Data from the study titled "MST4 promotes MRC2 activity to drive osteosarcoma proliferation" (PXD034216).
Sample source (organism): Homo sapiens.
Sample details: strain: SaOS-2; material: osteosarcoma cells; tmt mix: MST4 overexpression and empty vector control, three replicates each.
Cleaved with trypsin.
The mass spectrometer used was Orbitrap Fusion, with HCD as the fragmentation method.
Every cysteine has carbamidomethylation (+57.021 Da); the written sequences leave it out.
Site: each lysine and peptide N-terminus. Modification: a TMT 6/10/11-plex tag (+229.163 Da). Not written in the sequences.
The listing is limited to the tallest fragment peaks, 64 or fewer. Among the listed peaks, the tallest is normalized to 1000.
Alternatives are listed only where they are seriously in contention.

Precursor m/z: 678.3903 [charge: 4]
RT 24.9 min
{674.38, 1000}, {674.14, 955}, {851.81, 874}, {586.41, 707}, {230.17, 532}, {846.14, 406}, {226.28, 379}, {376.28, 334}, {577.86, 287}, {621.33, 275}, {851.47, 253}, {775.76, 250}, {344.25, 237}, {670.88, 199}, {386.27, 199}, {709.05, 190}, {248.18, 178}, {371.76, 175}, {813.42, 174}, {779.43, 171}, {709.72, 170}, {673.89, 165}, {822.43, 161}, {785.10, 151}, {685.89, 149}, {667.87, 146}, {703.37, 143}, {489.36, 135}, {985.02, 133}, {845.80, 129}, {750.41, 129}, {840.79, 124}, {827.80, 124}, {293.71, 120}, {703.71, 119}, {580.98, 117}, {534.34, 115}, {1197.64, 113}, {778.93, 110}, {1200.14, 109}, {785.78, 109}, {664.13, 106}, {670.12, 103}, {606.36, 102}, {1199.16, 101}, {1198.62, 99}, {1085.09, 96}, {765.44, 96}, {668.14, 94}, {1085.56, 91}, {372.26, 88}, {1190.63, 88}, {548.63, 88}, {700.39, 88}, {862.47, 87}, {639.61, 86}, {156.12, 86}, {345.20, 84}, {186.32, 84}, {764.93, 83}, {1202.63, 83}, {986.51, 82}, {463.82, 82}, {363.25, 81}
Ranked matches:
  RPNKQEESESPVERPLK 0.99
PTMs: only the fixed ones
Elemental formula: C109[13C]12H203N30[15N]3O36
Backbone bonds with an ion: 10 of 16
Protein: SRSF protein kinase 1 (SRPK1, Q96SB4)
Location: 302-318
Observed mass: 2709.532 Da
Ions assigned:
whole tag: 230.17
y4^3: 248.18
y3^2: 293.71
y4-NH3^2: 363.25
y4^2: 371.76
y1: 376.28
b1: 386.27
y2: 489.36
y7^2: 534.34
b10^3: 548.63
y8^2: 577.86
b11^3: 580.98
y3: 586.41
b6^2: 606.36
b7^2: 670.88
precursor-H2O^4: 673.89
precursor-NH3^4: 674.14
precursor-NH3^4 isotope: 674.38
y10^2: 685.89
b14^3: 709.05
y11^2: 750.41
y16^3: 775.76
b9^2: 778.93
b9^2 isotope: 779.43
b10-H2O^2: 813.42
b10^2: 822.43
b11-NH3^2: 862.47
b13^2: 985.02